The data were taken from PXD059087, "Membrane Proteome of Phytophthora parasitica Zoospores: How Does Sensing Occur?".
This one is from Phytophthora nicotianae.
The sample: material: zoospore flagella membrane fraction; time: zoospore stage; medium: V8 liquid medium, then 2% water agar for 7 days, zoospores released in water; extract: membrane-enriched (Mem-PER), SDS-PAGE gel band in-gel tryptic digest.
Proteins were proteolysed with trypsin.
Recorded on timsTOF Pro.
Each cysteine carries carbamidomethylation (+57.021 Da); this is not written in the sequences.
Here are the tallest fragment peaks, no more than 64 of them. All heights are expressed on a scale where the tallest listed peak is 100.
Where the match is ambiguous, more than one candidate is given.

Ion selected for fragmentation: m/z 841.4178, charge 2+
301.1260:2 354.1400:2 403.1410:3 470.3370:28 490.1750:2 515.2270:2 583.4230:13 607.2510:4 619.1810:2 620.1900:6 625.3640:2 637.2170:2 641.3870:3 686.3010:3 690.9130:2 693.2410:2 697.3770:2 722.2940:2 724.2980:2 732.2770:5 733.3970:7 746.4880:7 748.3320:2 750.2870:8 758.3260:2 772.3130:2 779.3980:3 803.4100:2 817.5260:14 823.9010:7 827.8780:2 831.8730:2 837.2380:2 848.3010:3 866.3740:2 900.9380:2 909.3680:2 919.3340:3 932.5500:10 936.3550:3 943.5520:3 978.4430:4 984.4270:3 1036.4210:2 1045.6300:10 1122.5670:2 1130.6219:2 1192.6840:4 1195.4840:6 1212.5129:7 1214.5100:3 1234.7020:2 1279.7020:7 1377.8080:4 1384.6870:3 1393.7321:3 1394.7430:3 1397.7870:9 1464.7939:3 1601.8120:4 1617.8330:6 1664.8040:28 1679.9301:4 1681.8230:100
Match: GCANSM(ox)LDAYLPILK - confident
Monoisotopic mass: 1680.8215 Da; Bond coverage: 10 of 14; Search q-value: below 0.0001; Residues the ladder does not order: G1-C2, P12-K15
Peak annotations:
301.1260 2 ?
354.1400 2 ?
403.1410 3 b4
470.3370 28 y4
490.1750 2 b5
515.2270 2 ?
583.4230 13 y5
607.2510 4 ?
619.1810 2 ?
620.1900 6 b6-NH3
625.3640 2 ?
637.2170 2 b6
641.3870 3 ?
686.3010 3 b7-CH4SO
690.9130 2 ?
693.2410 2 ?
697.3770 2 y12++
722.2940 2 ?
724.2980 2 ?
732.2770 5 b7-H2O
733.3970 7 ?
746.4880 7 y6
748.3320 2 ?
750.2870 8 b7
758.3260 2 ?
772.3130 2 ?
779.3980 3 ?
803.4100 2 ?
817.5260 14 y7
823.9010 7 ?
827.8780 2 ?
831.8730 2 ?
837.2380 2 ?
848.3010 3 b8-NH3
866.3740 2 ?
900.9380 2 ?
909.3680 2 ?
919.3340 3 b9-NH3
932.5500 10 y8
936.3550 3 b9
943.5520 3 ?
978.4430 4 ?
984.4270 3 ?
1036.4210 2 ?
1045.6300 10 y9
1122.5670 2 ?
1130.6219 2 ?
1192.6840 4 y10
1195.4840 6 b11-NH3
1212.5129 7 b11
1214.5100 3 ?
1234.7020 2 ?
1279.7020 7 y11
1377.8080 4 ?
1384.6870 3 ?
1393.7321 3 y12
1394.7430 3 y12 iso1
1397.7870 9 ?
1464.7939 3 y13
1601.8120 4 ?
1617.8330 6 ?
1664.8040 28 ?
1679.9301 4 ?
1681.8230 100 ?